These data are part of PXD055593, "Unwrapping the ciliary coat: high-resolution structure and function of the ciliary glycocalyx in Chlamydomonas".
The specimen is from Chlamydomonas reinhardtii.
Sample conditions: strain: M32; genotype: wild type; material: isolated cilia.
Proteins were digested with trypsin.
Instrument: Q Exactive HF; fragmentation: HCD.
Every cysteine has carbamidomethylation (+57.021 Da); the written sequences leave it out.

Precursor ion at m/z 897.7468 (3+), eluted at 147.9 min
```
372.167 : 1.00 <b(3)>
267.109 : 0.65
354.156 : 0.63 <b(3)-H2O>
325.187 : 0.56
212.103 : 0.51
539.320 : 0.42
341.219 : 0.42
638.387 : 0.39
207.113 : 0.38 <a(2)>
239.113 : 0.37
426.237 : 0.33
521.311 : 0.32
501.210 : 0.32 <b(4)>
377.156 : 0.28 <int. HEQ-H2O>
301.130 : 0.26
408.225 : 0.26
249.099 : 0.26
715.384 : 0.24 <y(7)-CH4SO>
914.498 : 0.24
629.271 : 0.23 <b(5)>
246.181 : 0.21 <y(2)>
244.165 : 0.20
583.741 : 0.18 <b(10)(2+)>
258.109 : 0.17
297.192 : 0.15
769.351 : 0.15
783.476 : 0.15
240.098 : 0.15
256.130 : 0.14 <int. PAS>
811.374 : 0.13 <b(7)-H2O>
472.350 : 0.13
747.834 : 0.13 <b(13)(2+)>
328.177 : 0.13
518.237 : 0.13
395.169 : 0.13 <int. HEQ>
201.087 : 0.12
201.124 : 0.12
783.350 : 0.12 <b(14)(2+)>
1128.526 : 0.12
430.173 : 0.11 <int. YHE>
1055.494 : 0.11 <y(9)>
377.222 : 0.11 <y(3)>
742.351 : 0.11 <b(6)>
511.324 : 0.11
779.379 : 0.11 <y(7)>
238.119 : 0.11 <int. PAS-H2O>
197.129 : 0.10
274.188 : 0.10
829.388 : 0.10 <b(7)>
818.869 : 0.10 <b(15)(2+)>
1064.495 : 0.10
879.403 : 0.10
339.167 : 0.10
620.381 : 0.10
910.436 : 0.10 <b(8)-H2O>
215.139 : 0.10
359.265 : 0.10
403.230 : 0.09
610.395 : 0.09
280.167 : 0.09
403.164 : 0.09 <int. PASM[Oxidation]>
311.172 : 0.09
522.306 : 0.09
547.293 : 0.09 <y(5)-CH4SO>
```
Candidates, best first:
#1 AYHEQLSVAEITNAAFEPASM[Oxidation]MVK plus a calcium ion in place of two protons (+37.947 Da), site not determined	80%
#2 AYHEQLSVAEITNAAFEPASMM[Oxidation]VK with a calcium ion in place of two protons (+37.947 Da); the site is not settled	10%
These differ only in where the modification sits.